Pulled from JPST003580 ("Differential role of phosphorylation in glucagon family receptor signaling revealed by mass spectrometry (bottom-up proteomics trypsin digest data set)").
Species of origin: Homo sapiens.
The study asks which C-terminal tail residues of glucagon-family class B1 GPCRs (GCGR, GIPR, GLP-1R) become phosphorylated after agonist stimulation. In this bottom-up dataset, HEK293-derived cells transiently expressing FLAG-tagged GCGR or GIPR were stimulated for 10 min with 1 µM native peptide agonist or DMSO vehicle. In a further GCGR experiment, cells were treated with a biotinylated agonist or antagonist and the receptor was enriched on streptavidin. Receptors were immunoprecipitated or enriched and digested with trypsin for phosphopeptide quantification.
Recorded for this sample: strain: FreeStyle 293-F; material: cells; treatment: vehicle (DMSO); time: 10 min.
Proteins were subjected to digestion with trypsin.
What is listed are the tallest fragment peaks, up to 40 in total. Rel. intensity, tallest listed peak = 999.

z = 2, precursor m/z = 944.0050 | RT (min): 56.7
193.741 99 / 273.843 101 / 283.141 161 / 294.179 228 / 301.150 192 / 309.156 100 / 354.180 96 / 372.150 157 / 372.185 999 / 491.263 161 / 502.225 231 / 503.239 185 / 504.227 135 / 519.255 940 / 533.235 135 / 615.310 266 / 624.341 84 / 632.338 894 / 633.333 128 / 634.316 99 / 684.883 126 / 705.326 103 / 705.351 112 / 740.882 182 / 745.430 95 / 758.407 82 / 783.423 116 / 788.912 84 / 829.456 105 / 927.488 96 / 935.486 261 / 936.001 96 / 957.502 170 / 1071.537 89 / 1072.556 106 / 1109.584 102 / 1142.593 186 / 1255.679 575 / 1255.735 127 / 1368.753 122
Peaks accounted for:
* 372.185 = b4
* 519.255 = b5
* 632.338 = b6
* 1255.679 = y11
* 935.486 = p-NH3^2
* 294.179 = y2
* 301.150 = b3
* 1142.593 = y10
* 740.882 = b14^2
* 957.502 = y8
* 283.141 = b3-H2O
* 491.263 = a5
* 684.883 = y12^2
* 1368.753 = y12
* 705.351 = b13^2
* 829.456 = y15^2
* 354.180 = b4-H2O
* 745.430 = b7
* 1071.537 = y9
* 788.912 = b15-NH3^2
* 758.407 = y13^2
Best hit: [+57.0215]-ATAAFILANEHNVALFK
Confidence in the match: moderate, 70%
Not ruled out: another sequence or form - very low, 30%